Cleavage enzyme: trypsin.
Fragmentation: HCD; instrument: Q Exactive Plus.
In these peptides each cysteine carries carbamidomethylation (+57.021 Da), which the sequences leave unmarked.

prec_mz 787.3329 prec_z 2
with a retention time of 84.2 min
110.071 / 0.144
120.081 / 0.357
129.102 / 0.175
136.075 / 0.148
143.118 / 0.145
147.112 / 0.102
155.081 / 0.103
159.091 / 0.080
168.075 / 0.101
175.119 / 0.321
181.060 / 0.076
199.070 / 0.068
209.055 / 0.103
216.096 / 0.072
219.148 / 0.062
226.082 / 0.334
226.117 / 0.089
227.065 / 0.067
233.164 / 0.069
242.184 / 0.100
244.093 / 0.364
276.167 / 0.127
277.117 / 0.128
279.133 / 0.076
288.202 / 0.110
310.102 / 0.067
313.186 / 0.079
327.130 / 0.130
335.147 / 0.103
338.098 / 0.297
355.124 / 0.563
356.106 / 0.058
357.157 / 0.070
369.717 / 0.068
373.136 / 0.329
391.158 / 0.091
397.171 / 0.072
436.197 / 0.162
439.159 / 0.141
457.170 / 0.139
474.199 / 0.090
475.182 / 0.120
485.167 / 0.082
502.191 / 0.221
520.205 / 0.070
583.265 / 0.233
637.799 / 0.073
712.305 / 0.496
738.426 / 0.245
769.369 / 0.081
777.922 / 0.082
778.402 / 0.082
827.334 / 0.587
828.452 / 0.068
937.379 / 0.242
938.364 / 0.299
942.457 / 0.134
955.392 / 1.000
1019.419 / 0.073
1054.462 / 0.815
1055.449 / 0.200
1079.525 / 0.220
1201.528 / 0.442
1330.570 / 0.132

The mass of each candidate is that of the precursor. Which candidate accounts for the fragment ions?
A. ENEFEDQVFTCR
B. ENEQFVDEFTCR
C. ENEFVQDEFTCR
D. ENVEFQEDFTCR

Select C (ENEFVQDEFTCR). Match counts for b and y ions: 10 for A, 10 for B, 13 for C and 8 for D.

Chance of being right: 0.99
Fragment matches: y1 at 175.119 | y2 at 335.147 | y3 at 436.197 | y4 at 583.265 | y5 at 712.305 | y6 at 827.334 | y7 at 955.392 | y8 at 1054.462 | y9 at 1201.528 | y10 at 1330.570 | b2 at 244.093 | b3 at 373.136 | b4 at 520.205 | y7-H2O at 937.379 | y7-NH3 at 938.364 | b2-H2O at 226.082 | b2-NH3 at 227.065 | b3-H2O at 355.124 | b3-NH3 at 356.106 | b4-H2O at 502.191 | a2 at 216.096 | int EF at 277.117 | int NEF at 391.158 | immonium F at 120.081